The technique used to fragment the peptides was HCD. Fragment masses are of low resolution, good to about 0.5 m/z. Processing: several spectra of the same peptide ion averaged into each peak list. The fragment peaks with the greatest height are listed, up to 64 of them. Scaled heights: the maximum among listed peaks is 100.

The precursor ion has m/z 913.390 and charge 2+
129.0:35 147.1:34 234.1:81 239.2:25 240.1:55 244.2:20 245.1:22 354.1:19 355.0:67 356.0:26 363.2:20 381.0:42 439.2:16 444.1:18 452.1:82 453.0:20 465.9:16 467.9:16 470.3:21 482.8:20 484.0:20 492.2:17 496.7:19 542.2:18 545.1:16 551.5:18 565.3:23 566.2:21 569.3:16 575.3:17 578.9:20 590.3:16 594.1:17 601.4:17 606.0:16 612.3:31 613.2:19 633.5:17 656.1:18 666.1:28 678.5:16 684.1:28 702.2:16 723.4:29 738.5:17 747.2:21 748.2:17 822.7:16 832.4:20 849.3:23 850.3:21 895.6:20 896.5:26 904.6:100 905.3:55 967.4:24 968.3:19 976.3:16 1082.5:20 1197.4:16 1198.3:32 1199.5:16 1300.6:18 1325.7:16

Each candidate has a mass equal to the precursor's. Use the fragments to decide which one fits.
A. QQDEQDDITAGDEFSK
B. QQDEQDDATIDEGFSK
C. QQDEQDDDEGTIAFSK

Chosen: C (QQDEQDDDEGTIAFSK). The b and y ions that match come to 10 for A, 11 for B and 14 for C.

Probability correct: 0.99
Ion assignments:
m/z 129.0: y1-H2O
m/z 147.1: y1
m/z 234.1: y2
m/z 239.2: b2-H2O
m/z 240.1: b2-NH3
m/z 354.1: b3-H2O
m/z 355.0: b3-NH3
m/z 363.2: y3-H2O
m/z 381.0: y3
m/z 452.1: y4
m/z 453.0: y4 isotope
m/z 484.0: b4-NH3
m/z 565.3: y5
m/z 612.3: b5-NH3
m/z 666.1: y6
m/z 723.4: y7
m/z 849.3: y15++
m/z 904.6: p-H2O++
m/z 967.4: y9
m/z 1082.5: y10
m/z 1197.4: y11
m/z 1325.7: y12